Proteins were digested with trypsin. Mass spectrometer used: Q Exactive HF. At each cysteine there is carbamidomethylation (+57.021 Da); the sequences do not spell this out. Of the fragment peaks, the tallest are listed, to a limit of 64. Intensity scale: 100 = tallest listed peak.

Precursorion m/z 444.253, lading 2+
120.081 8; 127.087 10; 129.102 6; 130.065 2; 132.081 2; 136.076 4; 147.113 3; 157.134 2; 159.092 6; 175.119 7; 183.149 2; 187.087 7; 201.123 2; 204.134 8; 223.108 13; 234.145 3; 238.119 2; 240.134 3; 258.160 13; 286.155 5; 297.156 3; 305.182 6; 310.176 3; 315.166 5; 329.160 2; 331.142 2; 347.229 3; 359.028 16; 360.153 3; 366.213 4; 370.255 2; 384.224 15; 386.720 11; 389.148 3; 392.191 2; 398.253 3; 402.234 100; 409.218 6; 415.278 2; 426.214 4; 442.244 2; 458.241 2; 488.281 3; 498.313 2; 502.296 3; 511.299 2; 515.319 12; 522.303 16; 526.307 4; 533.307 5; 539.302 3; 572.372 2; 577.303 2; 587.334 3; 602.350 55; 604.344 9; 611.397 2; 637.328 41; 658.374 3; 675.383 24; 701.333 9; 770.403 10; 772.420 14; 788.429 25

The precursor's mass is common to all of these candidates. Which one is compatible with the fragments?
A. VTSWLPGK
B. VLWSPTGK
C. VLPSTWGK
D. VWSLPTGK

VWSLPTGK, choice D.

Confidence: 99%
Ions assigned:
| m/z | ion |
|---|---|
| 129.102 | y1-H2O |
| 147.113 | y1 |
| 159.092 | immonium W |
| 201.123 | internal SL |
| 204.134 | y2 |
| 258.160 | y5(2+) |
| 286.155 | b2 |
| 305.182 | y3 |
| 384.224 | y4-H2O |
| 402.234 | y4 |
| 515.319 | y5 |
| 602.350 | y6 |
| 788.429 | y7 |